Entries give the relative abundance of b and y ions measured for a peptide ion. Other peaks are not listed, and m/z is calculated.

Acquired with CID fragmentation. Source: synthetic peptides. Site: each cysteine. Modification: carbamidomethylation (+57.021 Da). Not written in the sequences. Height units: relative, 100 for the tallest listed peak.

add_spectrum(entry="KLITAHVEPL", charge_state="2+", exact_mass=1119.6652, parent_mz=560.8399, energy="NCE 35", peak_mz=[229.155, 242.186, 355.270, 358.197, 382.245, 446.766, 456.318, 495.293, 527.355, 594.325, 664.414, 665.362, 763.482, 766.409, 879.493, 892.525, 992.578], intensity=[65, 1, 4, 3, 2, 10, 2, 17, 6, 6, 6, 4, 19, 7, 8, 100, 8], ann=["y2", "b2", "b3", "y3", "b7 2+", "b8 2+", "b4", "b9 2+", "b5", "y5", "b6", "y6", "b7", "y7", "y8", "b8", "y9"])

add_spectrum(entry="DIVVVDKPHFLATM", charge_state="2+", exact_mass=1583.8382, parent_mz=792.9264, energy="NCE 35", peak_mz=[229.118, 251.106, 322.143, 328.187, 385.226, 408.707, 427.255, 433.753, 435.227, 472.755, 502.282, 526.324, 530.268, 575.816, 579.802, 582.296, 629.337, 632.358, 641.350, 667.877, 678.871, 718.401, 719.354, 735.413, 769.445, 816.407, 866.498, 944.502, 1003.557, 1059.529, 1150.625, 1158.598, 1257.666, 1263.710, 1334.747, 1356.734], intensity=[13, 4, 3, 84, 1, 1, 79, 1, 5, 6, 20, 35, 4, 53, 7, 11, 47, 50, 20, 100, 51, 89, 28, 19, 13, 40, 5, 47, 27, 76, 24, 77, 29, 11, 6, 6], ann=["b2", "y2", "y3", "b3", "b7 2+", "y7 2+", "b4", "b8 2+", "y4", "y8 2+", "b9 2+", "b5", "y9 2+", "b10 2+", "y10 2+", "y5", "y11 2+", "b11 2+", "b6", "b12 2+", "y12 2+", "b13 2+", "y6", "y13 2+", "b7", "y7", "b8", "y8", "b9", "y9", "b10", "y10", "y11", "b11", "b12", "y12"])

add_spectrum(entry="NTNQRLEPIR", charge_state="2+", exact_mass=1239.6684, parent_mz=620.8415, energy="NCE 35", peak_mz=[175.119, 216.098, 288.203, 385.256, 392.245, 456.275, 458.199, 477.244, 513.296, 514.298, 533.786, 563.820, 614.300, 627.382, 727.385, 783.484, 856.427, 953.480, 1066.564], intensity=[3, 3, 3, 80, 1, 9, 4, 4, 7, 14, 4, 16, 9, 12, 7, 4, 100, 1, 38], ann=["y1", "b2", "y2", "y3", "y6 2+", "y7 2+", "b4", "b8 2+", "y8 2+", "y4", "b9 2+", "y9 2+", "b5", "y5", "b6", "y6", "b7", "b8", "b9"])

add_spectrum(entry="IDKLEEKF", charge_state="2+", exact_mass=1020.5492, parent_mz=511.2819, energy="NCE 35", peak_mz=[166.086, 229.118, 235.652, 276.637, 294.181, 333.179, 357.213, 364.695, 397.226, 423.224, 428.742, 454.740, 470.297, 552.266, 599.340, 665.350, 728.383, 793.445, 856.477, 908.472], intensity=[15, 16, 4, 2, 18, 1, 13, 1, 100, 36, 51, 58, 24, 24, 40, 55, 44, 35, 29, 24], ann=["y1", "b2", "b4 2+", "y4 2+", "y2", "y5 2+", "b3", "b6 2+", "y6 2+", "y3", "b7 2+", "y7 2+", "b4", "y4", "b5", "y5", "b6", "y6", "b7", "y7"])